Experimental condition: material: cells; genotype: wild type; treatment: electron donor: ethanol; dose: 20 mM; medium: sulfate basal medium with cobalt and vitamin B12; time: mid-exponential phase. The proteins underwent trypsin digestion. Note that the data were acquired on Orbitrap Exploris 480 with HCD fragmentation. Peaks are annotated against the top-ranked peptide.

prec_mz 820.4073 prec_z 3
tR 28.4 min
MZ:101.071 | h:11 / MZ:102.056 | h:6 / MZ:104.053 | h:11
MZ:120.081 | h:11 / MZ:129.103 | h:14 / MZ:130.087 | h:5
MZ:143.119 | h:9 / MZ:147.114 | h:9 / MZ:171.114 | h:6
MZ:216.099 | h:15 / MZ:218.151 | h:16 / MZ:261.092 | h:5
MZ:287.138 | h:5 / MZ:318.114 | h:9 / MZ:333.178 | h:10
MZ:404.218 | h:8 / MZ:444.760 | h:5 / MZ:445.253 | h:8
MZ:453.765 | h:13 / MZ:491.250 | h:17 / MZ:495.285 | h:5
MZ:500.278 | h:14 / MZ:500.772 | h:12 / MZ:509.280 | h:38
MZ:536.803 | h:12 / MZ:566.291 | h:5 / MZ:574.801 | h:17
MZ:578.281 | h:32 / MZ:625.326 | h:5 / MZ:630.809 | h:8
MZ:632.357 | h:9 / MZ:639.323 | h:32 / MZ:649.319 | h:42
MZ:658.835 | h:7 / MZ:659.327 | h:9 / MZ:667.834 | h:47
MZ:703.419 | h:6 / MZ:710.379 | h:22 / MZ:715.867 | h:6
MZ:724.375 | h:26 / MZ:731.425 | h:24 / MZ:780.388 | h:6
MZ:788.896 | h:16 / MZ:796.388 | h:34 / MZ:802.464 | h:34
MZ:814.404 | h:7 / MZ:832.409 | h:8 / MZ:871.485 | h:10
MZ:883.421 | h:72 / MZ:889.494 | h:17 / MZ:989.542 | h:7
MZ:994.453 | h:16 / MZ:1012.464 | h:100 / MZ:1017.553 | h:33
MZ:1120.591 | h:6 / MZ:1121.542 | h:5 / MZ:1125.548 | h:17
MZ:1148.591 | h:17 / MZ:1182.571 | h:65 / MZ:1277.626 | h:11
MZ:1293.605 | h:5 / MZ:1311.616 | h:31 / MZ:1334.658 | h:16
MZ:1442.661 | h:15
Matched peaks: 147.114 = y1; 218.151 = y2; 333.178 = y3; 404.218 = y4; 491.250 = y5; 578.281 = y6; 649.319 = y7; 796.388 = y8; 883.421 = y9; 1012.464 = y10; 1125.548 = y11; 1182.571 = y12; 1311.616 = y13; 1442.661 = y14; 632.357 = b5; 731.425 = b6; 802.464 = b7; 889.494 = b8; 445.253 = b8++; 1017.553 = b9; 509.280 = b9++; 1148.591 = b10; 574.801 = b10++; 639.323 = b11++; 1334.658 = b12; 667.834 = b12++; 724.375 = b13++; 788.896 = b14++; 832.409 = b15++; 1121.542 = b21++; 129.103 = y1-H2O; 130.087 = y1-NH3; 994.453 = y10-H2O; 1293.605 = y13-H2O; 871.485 = b8-H2O; 500.278 = b9-H2O++; 500.772 = b9-NH3++; 566.291 = b10-NH3++; 630.809 = b11-NH3++; 658.835 = b12-H2O++; 659.327 = b12-NH3++; 715.867 = b13-NH3++; 780.388 = b14-NH3++; 814.404 = precursor-H2O+++; 143.119 = VA-CO internal; 171.114 = VA internal; 216.099 = SQ internal; 261.092 = ME internal; 287.138 = ASQ internal; 318.114 = MEG internal; 101.071 = imm. Q; 102.056 = imm. E; 104.053 = imm. M; 120.081 = imm. F
Likeliest peptide: KRAEFVASQMEGIESFASSADAK (prob. 99%)
Mods: none
Formula: C105H167N29O37S
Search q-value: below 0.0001
Precursor neutral mass: 2458.200 Da
Residues whose order the peaks leave open: K1-F5